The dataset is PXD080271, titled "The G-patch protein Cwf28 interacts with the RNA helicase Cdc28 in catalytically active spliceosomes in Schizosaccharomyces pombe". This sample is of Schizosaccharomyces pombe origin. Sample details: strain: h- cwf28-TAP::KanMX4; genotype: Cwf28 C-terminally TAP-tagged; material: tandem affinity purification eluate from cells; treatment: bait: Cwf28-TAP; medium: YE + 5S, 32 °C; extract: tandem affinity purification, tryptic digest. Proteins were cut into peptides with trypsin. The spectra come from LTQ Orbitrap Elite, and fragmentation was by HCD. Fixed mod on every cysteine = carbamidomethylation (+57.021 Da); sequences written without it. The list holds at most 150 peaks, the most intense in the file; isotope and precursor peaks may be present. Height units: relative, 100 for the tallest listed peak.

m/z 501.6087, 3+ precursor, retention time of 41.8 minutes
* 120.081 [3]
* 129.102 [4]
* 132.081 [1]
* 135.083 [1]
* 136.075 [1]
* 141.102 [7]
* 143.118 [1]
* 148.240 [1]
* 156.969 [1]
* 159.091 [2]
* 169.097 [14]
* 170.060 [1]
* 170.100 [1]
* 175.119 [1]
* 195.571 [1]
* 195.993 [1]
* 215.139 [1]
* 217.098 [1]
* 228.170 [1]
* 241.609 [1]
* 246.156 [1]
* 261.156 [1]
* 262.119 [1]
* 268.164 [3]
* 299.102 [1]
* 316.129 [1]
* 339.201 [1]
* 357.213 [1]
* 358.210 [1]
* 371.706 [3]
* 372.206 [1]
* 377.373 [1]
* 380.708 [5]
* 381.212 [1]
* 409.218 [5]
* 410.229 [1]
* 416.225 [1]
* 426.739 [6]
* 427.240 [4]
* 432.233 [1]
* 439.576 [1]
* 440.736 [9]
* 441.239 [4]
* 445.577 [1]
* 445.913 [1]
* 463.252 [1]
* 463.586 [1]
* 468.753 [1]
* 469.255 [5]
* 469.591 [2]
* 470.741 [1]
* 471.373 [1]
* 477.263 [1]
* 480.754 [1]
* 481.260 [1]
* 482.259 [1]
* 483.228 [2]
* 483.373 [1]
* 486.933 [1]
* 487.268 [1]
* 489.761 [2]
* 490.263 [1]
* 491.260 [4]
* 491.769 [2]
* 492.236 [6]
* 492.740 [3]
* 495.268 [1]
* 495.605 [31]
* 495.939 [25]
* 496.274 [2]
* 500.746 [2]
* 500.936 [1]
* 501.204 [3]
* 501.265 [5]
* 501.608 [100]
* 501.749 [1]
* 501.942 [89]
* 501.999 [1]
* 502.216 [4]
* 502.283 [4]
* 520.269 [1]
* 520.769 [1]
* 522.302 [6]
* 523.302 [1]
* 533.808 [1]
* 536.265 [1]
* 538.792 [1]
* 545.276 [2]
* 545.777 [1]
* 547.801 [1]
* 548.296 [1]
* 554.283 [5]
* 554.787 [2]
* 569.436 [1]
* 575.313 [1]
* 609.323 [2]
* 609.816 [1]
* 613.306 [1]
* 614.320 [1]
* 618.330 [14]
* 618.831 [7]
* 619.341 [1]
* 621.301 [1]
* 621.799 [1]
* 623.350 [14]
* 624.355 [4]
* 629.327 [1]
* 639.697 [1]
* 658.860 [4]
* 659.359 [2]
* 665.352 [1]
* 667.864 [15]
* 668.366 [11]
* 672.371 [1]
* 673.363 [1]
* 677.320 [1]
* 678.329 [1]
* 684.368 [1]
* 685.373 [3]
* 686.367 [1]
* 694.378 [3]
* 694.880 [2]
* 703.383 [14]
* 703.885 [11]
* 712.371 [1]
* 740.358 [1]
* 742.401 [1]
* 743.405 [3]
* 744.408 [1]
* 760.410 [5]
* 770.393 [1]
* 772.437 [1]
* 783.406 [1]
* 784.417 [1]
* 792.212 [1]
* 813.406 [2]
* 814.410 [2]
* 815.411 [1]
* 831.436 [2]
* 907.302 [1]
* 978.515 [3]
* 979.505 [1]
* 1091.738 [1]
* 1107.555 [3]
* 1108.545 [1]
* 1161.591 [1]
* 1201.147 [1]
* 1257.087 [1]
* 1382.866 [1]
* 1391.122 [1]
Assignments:
y1 +R	175.119
y2 +A	246.156
y3 +Y	409.218
y4 +L	522.302
y5 +T	623.350
y6 +H	760.410
y6^2+	380.708
y7^2+ +A	416.225
y8 +F	978.515
y8^2+	489.761
y9 +E	1107.555
y9^2+	554.283
y10^2+ +K	618.330
y11^2+ +V	667.864
y11^3+	445.577
y12^2+ +A	703.383
y12^3+	469.255
b2 +PA	169.097
b3 +V	268.164
b6 +KEF	672.371
b7 +A	743.405
b8^2+ +H	440.736
b9^2+ +T	491.260
b10^2+ +L	547.801
b11^2+ +Y	629.327
y6-H2O	742.401
y6-H2O^2+	371.706
y8-H2O^2+	480.754
y9-H2O^2+	545.276
y10-H2O^2+	609.323
y10-NH3^2+	609.816
y11-H2O^2+	658.860
y12-H2O^2+	694.378
b9-H2O^2+	482.259
b10-H2O^2+	538.792
a2	141.102
prec-H2O^3+	495.605
prec^3+	501.608
int TL	215.139
int VK	228.170
int VKE-H2O	339.201
int VKE	357.213
Imm-F	120.081
Imm-Y	136.075
b2 13C	170.100
y6-H2O^2+ 13C	372.206
y6^2+ 13C	381.212
b8^2+ 13C	441.239
y11^3+ 13C	445.913
y12^3+ 13C	469.591
y8^2+ 13C	490.263
prec-H2O^3+ 13C	495.939
prec-H2O^3+ 13C2	496.274
prec^3+ 13C	501.942
y4 13C	523.302
y9-H2O^2+ 13C	545.777
y9^2+ 13C	554.787
y10^2+ 13C	618.831
y5 13C	624.355
y11-H2O^2+ 13C	659.359
y11^2+ 13C	668.366
y12-H2O^2+ 13C	694.880
y12^2+ 13C	703.885
b7 13C	744.408
Match: PAVKEFAHTLYAR, 0.99
PTMs: none
Formula: C70H107N19O18
Share of listed intensity explained: 82%
Bond coverage: 12 of 12
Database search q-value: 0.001
Protein's organism: Schizosaccharomyces pombe
Observed mass: 1501.804 Da
Order taken from the database: none